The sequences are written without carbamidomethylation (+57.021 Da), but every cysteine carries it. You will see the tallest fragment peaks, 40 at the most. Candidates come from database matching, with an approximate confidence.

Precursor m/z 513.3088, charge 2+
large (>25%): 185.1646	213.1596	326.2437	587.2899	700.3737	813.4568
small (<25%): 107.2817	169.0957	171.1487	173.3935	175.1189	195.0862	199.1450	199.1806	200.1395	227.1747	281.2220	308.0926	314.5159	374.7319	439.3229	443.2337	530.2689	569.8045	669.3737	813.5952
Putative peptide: LVAPAGVGVSR, probability 0.60; something else, probability 0.40
Peak identities: {"175.1189": "y(1)", "185.1646": "a(2)", "213.1596": "b(2)", "813.4568": "y(9)"}

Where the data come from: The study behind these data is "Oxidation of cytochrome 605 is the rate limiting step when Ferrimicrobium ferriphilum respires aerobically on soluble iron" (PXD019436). Derived from Ferrimicrobium acidiphilum DSM 19497. Conditions of this sample: run type: fraction series; strain: DSM 19497; material: cells; fraction: basic reverse phase fraction 11. The protease here was trypsin. Instrument = Orbitrap Fusion; fragmentation = HCD.